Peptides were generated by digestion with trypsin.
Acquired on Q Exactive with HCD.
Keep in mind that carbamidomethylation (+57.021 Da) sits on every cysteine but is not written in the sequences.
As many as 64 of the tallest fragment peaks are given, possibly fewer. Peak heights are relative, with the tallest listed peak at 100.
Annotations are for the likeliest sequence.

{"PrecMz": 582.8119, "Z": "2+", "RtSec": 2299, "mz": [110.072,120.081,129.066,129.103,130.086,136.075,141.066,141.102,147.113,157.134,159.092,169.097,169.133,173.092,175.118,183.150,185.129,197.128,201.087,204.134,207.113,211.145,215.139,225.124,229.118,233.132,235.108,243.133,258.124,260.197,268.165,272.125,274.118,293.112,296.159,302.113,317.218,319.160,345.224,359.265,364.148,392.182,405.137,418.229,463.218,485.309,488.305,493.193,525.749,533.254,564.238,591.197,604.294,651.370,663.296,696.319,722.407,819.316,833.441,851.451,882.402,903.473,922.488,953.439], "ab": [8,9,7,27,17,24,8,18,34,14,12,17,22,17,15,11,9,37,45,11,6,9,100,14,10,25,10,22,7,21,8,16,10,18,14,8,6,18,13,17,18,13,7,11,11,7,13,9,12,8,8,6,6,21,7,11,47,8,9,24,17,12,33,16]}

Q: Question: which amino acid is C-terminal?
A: Lysine, i.e. K.

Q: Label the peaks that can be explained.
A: y1-H2O+ (129.103), y1-NH3+ (130.086), immonium Y (136.075), y1+ (147.113), a2+ (215.139), b2-H2O+ (225.124), b2+ (243.133), y2+ (260.197), int. AEA (272.125), b3-H2O+ (296.159), y3+ (359.265), int. EAY (364.148), int. YEV (392.182), int. AYEV (463.218), y4+ (488.305), int. EAYE (493.193), y5+ (651.370), y6+ (722.407), y7-H2O+ (833.441), y7+ (851.451), y8+ (922.488)

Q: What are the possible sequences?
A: ELAEAYEVLK (firm, 99%)

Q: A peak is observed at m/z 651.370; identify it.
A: The ion y5+ accounts for m/z 651.370: the last 5 residues (YEVLK), charge 1+.

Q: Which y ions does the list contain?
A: y1, y2, y3, y4, y5, y6, y7 and y8.

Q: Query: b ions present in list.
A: b2.

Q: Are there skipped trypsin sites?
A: Zero.